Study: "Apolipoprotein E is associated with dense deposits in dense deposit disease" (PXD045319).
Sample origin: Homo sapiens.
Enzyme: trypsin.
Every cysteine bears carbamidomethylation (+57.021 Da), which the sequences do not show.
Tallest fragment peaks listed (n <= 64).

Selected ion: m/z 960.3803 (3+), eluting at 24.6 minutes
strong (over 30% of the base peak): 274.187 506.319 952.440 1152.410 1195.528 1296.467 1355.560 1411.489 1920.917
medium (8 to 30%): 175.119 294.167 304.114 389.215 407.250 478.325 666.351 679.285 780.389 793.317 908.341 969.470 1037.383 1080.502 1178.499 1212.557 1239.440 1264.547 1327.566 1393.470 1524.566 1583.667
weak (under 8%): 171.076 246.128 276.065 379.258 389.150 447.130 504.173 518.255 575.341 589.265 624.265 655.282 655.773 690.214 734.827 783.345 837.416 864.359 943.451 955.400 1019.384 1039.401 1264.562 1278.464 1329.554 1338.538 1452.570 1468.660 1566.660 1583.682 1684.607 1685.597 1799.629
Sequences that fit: {"RHLVCNGDQDCLDGSDEDDCEDVR": "confident"}
Theoretical neutral mass: 2878.1188 Da | Error: +0.1 ppm | Bonds covered: 21 of 23 | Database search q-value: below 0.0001 | Protein: Complement component C8 alpha chain (C8A, P07357) | Organism: Homo sapiens | Observed mass: 2878.119 Da | Residues whose order the peaks leave open: R1-H2, D19-C20
Peaks accounted for:
b(10) 1195.528
y(12) 1411.489
y(11) 1296.467
b(8) 952.440
b(4) 506.319
b(11) 1355.560
y(2) 274.187
y(9) 1152.410
y(7) 908.341
y(6) 793.317
b(9) 1080.502
y(8) 1037.383
a(11) 1327.566
y(10) 1239.440
b(13) 1583.667
b(3) 407.250
y(12)-H2O 1393.470
b(10)-NH3 1178.499
b(6) 780.389
y(1) 175.119
b(2) 294.167
b(5) 666.351
a(4) 478.325
y(13) 1524.566
y(3) 389.215
b(7) 837.416
b(11)-NH3 1338.538
y(11)-H2O 1278.464
y(4) 518.255
y(15) 1799.629
a(3) 379.258
y(14) isotope 1685.597
b(12) 2+ 734.827
b(15) 2+ 864.359
internal DC 276.065
internal DCLD 504.173
internal DCL 389.150
y(14) 1684.607
b(10)-H2O 2+ 589.265
internal CNGD 447.130